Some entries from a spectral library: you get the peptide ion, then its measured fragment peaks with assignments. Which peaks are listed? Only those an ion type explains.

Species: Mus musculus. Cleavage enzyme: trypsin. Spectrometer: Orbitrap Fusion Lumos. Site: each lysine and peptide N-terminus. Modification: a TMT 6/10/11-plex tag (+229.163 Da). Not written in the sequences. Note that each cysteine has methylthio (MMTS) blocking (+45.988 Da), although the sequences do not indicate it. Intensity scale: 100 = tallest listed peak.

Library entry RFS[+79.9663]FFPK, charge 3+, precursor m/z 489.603
120.081 16 imm(F)
193.639 6 b(1)²⁺
230.170 11 cleaved tag
237.168 9 y(2)²⁺
267.173 2 b(2)²⁺
301.684 25 b(3)-H3PO4²⁺
350.672 3 b(3)²⁺
375.218 15 b(4)-H3PO4²⁺
376.275 15 y(1)
448.752 7 b(5)-H3PO4²⁺
456.944 100 prec-H3PO4³⁺
473.328 59 y(2)
497.278 1 b(6)-H3PO4²⁺
497.741 2 b(5)²⁺
516.313 2 b(2)-NH3
533.339 2 b(2)
602.361 2 b(3)-H3PO4
620.396 5 y(3)
749.429 3 b(4)-H3PO4
767.464 3 y(4)
836.486 2 y(5)-H3PO4
896.496 3 b(5)-H3PO4
Probability correct: 99%

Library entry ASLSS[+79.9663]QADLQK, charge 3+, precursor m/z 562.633
201.123 6 internal SL
230.170 20 cleaved tag
244.157 7 y(2)-NH3²⁺
252.670 3 y(2)²⁺
301.207 3 b(1)
309.212 3 y(3)²⁺
376.275 62 y(1)
388.238 15 b(2)
473.327 21 a(3)
483.312 4 b(3)-H2O
486.323 3 y(2)-H2O
487.307 15 y(2)-NH3
501.322 49 b(3)
504.333 53 y(2)
540.771 100 y(7)-H2O²⁺
570.344 3 b(4)-H2O
588.354 5 b(4)
617.417 20 y(3)
657.375 8 b(5)-H3PO4
715.417 3 y(4)-NH3
732.444 24 y(4)
785.433 7 b(6)-H3PO4
803.481 4 y(5)
971.496 8 b(8)-H3PO4
1069.473 6 b(8)
Probability correct: 99%

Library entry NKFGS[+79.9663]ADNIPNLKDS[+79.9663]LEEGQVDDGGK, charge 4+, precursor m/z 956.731
230.170 100 cleaved tag
351.239 8 b(2)²⁺
376.275 26 y(1)
433.296 12 y(2)
453.284 8 b(4)²⁺
487.794 27 b(5)-H3PO4²⁺
490.318 73 y(3)
580.827 46 b(7)-H3PO4²⁺
605.345 39 y(4)
637.848 91 b(8)-H3PO4²⁺
686.836 11 b(8)²⁺
687.339 14 b(8)²⁺ isotope
694.389 32 b(9)-H3PO4²⁺
694.891 36 b(9)-H3PO4²⁺ isotope
720.372 54 y(5)
743.378 8 b(9)²⁺
743.880 9 b(9)²⁺ isotope
797.470 9 internal PNLKD
819.439 22 y(6)
1004.520 24 y(8)
1121.091 31 y(17)-H3PO4²⁺
1121.592 56 y(17)-H3PO4²⁺ isotope
1133.560 9 y(9)
1274.688 13 b(8)-H3PO4
1387.776 8 b(9)-H3PO4
1388.773 12 b(9)-H3PO4 isotope
Probability correct: 99%

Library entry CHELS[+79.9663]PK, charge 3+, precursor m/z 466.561
102.055 26 imm(E)
110.071 16 imm(H)
230.170 61 cleaved tag
237.167 23 y(2)²⁺
258.616 44 b(2)²⁺
271.678 10 y(3)-H3PO4²⁺
323.138 61 b(3)²⁺
328.220 9 y(4)-H3PO4²⁺
351.172 8 a(1)
376.275 58 y(1)
379.167 35 b(1)
379.680 6 b(4)²⁺
414.190 36 b(5)-H3PO4²⁺
433.903 53 prec-H3PO4³⁺
473.328 100 y(2)
488.230 27 a(2)
516.225 99 b(2)
542.349 29 y(3)-H3PO4
617.273 15 a(3)
645.268 52 b(3)
655.433 25 y(4)-H3PO4
784.474 4 y(5)-H3PO4
827.372 12 b(5)-H3PO4
Probability correct: 99%

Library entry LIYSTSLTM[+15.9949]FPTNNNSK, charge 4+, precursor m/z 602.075
120.081 22 imm(F)
136.076 28 imm(Y)
171.113 9 internal PT-CO
199.107 7 internal PT
230.170 44 cleaved tag
249.090 27 internal TM[+15.9949]
313.151 8 internal PTN
315.259 7 a(1)
343.254 27 b(1)
376.276 100 y(1)
396.159 11 internal TM[+15.9949]F
428.343 7 a(2)
456.338 75 b(2)
463.308 85 y(2)
493.759 18 y(7)-NH3²⁺
502.272 22 y(7)²⁺
560.324 16 y(3)-NH3
567.294 10 y(8)-NH3²⁺
575.806 12 y(8)²⁺
577.351 36 y(3)
591.407 7 a(3)
619.402 63 b(3)
674.367 12 y(4)-NH3
688.423 24 b(4)-H2O
691.394 19 y(4)
706.434 38 b(4)
788.410 14 y(5)-NH3
789.471 27 b(5)-H2O
805.437 13 y(5)
807.481 28 b(5)
876.502 44 b(6)-H2O
889.459 9 y(6)-NH3
894.513 49 b(6)
906.484 8 y(6)
986.511 23 y(7)-NH3
989.586 11 b(7)-H2O
1003.536 27 y(7)
1007.597 12 b(7)
1090.633 9 b(8)-H2O
Probability correct: 99%